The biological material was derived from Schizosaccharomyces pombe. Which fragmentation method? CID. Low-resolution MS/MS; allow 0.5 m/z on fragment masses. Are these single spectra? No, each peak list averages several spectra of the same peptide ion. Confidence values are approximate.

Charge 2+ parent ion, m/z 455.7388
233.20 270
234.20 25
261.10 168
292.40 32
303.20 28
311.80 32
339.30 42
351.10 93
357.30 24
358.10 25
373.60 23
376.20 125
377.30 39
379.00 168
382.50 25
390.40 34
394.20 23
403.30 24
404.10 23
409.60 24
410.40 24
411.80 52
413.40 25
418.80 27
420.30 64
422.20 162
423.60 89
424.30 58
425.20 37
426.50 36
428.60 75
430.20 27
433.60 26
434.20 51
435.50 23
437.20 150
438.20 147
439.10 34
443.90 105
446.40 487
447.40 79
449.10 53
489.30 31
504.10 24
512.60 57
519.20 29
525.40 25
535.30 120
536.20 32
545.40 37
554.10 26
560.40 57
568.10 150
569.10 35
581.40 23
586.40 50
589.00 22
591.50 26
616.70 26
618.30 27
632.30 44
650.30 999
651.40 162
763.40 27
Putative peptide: FLDIAGM[Oxidation]K
Confidence in the match: very high, 99%
Other candidates: none found
Modifications: oxidation on M7; Molecular formula: C41H67N9O12S; Calculated mass: 909.4630 Da; Bond coverage: 5 of 7; Source protein: Presequence protease, mitochondrial (cym1, O42908); Position in protein: 560-567; Order not fixed by the main ion series: G6-K8
Annotation: 233.20 a2; 261.10 b2; 351.10 y3; 358.10 b3-H2O; 376.20 b3; 377.30 b3 isotope; 422.20 y4; 446.40 precursor-H2O++; 489.30 b4; 535.30 y5; 536.20 y5 isotope; 560.40 b5; 632.30 y6-H2O; 650.30 y6; 651.40 y6 isotope; 763.40 y7